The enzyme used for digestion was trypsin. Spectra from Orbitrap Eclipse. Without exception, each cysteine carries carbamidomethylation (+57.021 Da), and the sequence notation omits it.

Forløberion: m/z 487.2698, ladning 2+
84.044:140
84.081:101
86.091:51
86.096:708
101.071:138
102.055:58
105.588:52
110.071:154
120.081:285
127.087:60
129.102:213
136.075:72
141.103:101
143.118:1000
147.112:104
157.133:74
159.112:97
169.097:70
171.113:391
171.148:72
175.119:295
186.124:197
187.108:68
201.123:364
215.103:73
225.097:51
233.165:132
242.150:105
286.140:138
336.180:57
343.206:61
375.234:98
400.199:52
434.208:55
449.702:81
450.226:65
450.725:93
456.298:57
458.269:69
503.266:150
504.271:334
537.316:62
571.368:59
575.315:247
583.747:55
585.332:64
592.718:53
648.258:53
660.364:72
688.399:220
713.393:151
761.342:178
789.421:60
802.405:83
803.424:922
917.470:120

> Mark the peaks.
mz,ion
143.118,a2+
803.424,y7+
86.096,Imm-L/I
171.113,b2+
201.123,internal-SL
175.119,y1+
575.315,y5+
688.399,y6+
84.044,Imm-E-H2O
286.140,b3+
375.234,y3+
215.103,internal-VD
187.108,internal-VD-CO
102.055,Imm-E

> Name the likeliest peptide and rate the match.
- AVDLAESLR	almost certain

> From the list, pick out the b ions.
b2 and b3.

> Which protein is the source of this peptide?
Uncharacterized protein (TGME49_267650, S8EYV4), residues 1714 to 1722.

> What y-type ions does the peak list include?
y1, y3, y5, y6 and y7.

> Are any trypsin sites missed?
No missed cleavages.